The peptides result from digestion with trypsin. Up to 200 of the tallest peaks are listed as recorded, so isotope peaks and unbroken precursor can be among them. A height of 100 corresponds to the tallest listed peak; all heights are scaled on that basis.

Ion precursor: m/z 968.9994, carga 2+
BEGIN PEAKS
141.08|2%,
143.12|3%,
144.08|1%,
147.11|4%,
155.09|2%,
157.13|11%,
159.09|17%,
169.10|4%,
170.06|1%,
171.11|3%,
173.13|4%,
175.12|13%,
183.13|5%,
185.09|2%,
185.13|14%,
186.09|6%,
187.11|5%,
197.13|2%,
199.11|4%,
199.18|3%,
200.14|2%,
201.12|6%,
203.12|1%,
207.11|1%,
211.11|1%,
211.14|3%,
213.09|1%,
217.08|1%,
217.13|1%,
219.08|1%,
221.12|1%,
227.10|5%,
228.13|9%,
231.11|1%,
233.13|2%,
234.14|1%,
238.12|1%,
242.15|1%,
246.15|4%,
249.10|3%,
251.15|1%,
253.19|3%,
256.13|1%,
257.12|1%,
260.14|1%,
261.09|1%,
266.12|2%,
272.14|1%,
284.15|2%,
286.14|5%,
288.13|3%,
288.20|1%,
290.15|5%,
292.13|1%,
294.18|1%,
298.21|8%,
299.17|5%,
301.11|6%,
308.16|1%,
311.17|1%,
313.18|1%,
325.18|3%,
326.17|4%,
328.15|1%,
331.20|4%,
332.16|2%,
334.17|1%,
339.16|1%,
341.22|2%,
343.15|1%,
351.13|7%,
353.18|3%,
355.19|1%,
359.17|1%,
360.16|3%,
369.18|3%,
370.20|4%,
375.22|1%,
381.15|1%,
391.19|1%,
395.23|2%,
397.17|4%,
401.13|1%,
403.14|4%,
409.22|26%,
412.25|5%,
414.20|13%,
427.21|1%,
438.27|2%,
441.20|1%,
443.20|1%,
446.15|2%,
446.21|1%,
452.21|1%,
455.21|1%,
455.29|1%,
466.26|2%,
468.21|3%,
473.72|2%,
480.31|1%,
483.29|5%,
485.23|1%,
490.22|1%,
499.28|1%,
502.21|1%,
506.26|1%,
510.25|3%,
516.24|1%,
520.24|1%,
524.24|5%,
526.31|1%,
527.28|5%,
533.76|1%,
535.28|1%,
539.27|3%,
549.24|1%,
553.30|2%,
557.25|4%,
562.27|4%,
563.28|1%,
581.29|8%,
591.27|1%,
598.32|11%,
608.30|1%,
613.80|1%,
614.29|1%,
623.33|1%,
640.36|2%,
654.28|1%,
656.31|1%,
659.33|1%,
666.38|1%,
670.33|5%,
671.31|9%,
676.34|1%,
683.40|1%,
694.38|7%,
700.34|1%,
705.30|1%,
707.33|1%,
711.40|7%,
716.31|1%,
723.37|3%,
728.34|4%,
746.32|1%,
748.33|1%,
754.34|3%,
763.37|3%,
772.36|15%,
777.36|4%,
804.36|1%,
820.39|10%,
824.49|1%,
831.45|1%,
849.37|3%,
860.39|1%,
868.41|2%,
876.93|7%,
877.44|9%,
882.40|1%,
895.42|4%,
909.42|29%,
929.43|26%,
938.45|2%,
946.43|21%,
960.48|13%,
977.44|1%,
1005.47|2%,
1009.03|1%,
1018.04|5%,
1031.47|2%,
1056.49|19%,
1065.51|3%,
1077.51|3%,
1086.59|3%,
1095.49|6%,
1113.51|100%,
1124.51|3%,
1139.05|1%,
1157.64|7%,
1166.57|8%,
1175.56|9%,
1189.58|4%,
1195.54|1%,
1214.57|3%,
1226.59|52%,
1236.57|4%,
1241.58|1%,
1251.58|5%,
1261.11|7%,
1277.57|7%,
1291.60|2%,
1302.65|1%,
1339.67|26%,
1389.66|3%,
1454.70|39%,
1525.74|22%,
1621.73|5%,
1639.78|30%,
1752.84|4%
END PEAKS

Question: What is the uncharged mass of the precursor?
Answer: M = (m/z − 1.00728) × 2 = 1935.984 Da.

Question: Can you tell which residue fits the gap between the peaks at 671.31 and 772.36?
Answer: The match is threonine (T): gap 101.05, residue mass 101.05.

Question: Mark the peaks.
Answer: 175.12 y_1 | 246.15 y_2 | 409.22 y_3 | 524.24 y_4 | 671.31 y_5 | 772.36 y_6 | 909.42 y_7 | 1056.49 y_8 | 1113.51 y_9 | 557.25 y_9^2 | 1226.59 y_10 | 613.80 y_10^2 | 1339.67 y_11 | 670.33 y_11^2 | 1454.70 y_12 | 1525.74 y_13 | 763.37 y_13^2 | 1639.78 y_14 | 820.39 y_14^2 | 876.93 y_15^2 | 185.13 b_2 | 298.21 b_3 | 412.25 b_4 | 483.29 b_5 | 598.32 b_6 | 711.40 b_7 | 824.49 b_8 | 754.34 y_6-H2O | 520.24 y_8-NH3^2 | 1095.49 y_9-H2O | 395.23 b_4-NH3 | 466.26 b_5-NH3 | 581.29 b_6-NH3 | 694.38 b_7-NH3 | 157.13 a_2 | 683.40 a_7 | 960.48 p-NH3^2 | 143.12 int(IG-CO) | 171.11 int(IG) | 186.09 int(NA) | 200.14 int(LN-CO) | 228.13 int(LN) | 299.17 int(LNA) | 301.11 int(NAD) | 341.22 int(LLN) | 414.20 int(LNAD) | 443.20 int(GFHT) | 877.44 y_15^2+i

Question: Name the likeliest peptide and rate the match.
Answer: ALLNADLIGFHTFDYAR (firm, 99%)

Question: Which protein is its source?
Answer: Alpha,alpha-trehalose-phosphate synthase [UDP-forming] 5 (TPS5, O23617), residues 251 to 267.

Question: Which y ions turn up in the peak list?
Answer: y1, y2, y3, y4, y5, y6, y7, y8, y9, y10, y11, y12, y13, y14 and y15.

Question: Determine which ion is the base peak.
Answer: The peak at m/z 1113.51 comes from y_9, that is, the last 9 residues (GFHTFDYAR), charge 1+.

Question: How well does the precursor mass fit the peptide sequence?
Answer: Referenced to the computed m/z of 968.9994, the error is 0.0 ppm.